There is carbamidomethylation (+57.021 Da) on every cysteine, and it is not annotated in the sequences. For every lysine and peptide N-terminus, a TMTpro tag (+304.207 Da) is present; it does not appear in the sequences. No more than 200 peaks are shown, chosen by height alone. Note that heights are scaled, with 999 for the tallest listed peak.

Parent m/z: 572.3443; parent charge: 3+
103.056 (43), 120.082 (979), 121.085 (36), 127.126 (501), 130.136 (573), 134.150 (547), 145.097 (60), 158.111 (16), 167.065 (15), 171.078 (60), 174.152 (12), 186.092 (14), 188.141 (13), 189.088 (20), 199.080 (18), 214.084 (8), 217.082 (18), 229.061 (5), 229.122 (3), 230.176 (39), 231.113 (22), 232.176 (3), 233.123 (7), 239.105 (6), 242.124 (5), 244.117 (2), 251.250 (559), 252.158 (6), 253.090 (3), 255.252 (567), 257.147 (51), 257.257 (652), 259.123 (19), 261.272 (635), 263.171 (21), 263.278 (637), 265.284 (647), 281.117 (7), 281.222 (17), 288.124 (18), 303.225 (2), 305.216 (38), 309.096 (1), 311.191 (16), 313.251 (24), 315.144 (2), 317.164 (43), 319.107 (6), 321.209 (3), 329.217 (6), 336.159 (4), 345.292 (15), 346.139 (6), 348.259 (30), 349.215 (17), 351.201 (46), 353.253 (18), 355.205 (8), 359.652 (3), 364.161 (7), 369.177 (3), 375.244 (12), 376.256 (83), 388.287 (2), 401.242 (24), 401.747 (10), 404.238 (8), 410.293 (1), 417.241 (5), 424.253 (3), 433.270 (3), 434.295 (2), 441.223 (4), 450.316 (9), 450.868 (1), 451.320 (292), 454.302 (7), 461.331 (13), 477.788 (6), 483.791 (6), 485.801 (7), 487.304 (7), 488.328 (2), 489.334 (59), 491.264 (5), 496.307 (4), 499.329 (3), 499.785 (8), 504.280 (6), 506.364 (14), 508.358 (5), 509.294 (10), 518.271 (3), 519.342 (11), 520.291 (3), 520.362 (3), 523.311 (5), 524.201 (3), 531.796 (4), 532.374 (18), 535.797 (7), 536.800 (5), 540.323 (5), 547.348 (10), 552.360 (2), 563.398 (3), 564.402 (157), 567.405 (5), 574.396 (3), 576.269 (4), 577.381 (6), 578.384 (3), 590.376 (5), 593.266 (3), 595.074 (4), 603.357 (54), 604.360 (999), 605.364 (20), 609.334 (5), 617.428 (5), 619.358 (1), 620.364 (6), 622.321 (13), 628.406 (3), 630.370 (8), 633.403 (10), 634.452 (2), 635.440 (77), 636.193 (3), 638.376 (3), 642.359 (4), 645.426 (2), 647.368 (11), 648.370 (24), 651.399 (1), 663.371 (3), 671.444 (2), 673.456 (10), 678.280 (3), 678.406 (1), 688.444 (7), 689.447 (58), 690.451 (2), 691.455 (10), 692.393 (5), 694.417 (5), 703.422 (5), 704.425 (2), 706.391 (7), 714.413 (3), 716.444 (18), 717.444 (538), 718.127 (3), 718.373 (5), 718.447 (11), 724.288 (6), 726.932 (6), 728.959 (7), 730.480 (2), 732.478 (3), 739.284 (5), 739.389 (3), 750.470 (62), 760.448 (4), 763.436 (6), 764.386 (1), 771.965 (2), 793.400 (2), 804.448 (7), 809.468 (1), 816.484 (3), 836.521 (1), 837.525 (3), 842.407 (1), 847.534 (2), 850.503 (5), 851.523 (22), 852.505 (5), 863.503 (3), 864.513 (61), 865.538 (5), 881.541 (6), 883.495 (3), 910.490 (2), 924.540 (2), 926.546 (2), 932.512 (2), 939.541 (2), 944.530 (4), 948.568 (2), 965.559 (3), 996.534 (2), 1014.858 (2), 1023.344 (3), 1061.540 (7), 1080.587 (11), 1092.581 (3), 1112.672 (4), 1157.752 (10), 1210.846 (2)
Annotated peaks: 120.082 (imm F), 121.085 (imm F M+1), 127.126 (reporter), 130.136 (reporter), 134.150 (reporter), 189.088 (int. TD-CO), 217.082 (int. TD), 305.216 (tag ion), 348.259 (a1), 434.295 (y1-NH3), 451.320 (y1), 489.334 (b2), 564.402 (y2), 604.360 (b3), 605.364 (b3 M+1), 617.428 (y3-H2O), 635.440 (y3), 689.447 (a4), 690.451 (a4 M+1), 717.444 (b4), 718.447 (b4 M+1), 750.470 (y4), 836.521 (a5), 864.513 (b5), 965.559 (b6), 1080.587 (b7)
Sequences that fit:
* AIDLFTDAIK - 0.99
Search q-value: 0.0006
Order taken from the database: A1-I2

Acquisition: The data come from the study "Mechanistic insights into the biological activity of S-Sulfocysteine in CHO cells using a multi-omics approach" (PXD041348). The origin of the sample is Cricetulus griseus. Conditions of this sample: run type: fraction series; strain: CHO-K1 GS; material: cells; extract: tryptic peptides, high pH reversed-phase fraction; fraction: fraction 3. enzyme=trypsin. Mass spectrometer used: timsTOF Pro.